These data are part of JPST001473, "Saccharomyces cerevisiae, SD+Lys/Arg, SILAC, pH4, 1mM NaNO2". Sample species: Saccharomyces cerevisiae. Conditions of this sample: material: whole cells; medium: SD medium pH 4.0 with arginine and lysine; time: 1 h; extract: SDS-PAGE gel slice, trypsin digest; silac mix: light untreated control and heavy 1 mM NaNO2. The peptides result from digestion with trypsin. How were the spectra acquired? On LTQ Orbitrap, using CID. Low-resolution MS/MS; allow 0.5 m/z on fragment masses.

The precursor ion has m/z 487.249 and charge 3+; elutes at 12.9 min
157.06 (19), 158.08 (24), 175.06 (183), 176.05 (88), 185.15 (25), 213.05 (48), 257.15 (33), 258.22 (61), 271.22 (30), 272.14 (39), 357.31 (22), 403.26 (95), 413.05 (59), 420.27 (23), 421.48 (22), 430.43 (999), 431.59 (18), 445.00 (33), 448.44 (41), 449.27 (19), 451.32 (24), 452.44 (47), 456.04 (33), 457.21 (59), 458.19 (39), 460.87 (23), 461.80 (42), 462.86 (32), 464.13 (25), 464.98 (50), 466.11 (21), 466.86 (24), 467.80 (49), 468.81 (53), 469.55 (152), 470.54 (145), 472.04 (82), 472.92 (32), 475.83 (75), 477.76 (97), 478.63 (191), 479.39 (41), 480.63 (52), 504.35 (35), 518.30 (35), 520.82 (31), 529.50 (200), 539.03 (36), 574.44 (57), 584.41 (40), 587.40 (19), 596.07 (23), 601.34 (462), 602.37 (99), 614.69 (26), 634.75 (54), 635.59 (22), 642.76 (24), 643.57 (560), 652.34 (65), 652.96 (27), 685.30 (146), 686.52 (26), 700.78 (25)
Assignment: RISEN(+0.98)GQRDLDR - almost certain, 98%
Modifications: deamidation on N5; Calculated monoisotopic mass: 1458.7175 Da; Backbone bonds with an ion: 5 of 11; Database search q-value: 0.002; Stretches of unproven order: R1-S3, E4-N5, G6-R8, L10-D11
Matched peaks:
ion	m/z
y7++	430.43
b11++	643.57
b5+	601.34
b9++	529.50
y1+	175.06
b5+ 13C	602.37
y3+	403.26
b8++	472.04
y4+	518.30
b3+	357.31